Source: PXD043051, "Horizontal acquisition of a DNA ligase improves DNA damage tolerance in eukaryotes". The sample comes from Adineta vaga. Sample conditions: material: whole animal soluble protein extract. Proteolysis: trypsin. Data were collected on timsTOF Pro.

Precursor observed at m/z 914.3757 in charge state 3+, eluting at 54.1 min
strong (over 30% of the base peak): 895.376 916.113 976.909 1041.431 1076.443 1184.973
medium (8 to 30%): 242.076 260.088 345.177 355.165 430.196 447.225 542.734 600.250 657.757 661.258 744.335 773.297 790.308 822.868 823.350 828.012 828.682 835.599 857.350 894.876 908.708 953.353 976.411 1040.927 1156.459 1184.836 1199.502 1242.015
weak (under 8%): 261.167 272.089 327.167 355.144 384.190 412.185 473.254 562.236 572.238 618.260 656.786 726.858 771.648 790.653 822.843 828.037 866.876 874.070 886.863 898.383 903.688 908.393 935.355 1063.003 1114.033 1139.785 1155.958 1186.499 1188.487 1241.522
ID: DGSIGC(+57.02)AEYGSC(+57.02)TALDWC(+57.02)HENPNK
Conf.: 0.99
Other possibilities: none found
PTMs: carbamidomethylation on C6, carbamidomethylation on C12 and carbamidomethylation on C18
Molecular formula: C112H165N33O42S3
Calculated monoisotopic mass: 2740.0952 Da
Matched intensity: 59%
Backbone bonds with an ion: 12 of 23
Residues whose order the peaks leave open: D1-S3, G10-S11, C12-A14, C18-K24
Identified fragments:
b3-H2O	242.076
b3	260.088
b4-H2O	355.165
b5-H2O	412.185
b5	430.196
y8++	542.734
y9++	600.250
y10++	656.786
b7	661.258
b8	790.308
y13++	822.843
y13++ 13C	823.350
y21+++	828.012
y14-H2O++	857.350
y15++	894.876
y15++ 13C	895.376
y7	898.383
precursor-NH3+++	908.708
b9-H2O	935.355
b9	953.353
y16++	976.411
y16++ 13C	976.909
y17++	1040.927
y18++	1076.443
y19++	1156.459
y20++	1184.973
y9	1199.502
y21++	1241.522
y21++ 13C	1242.015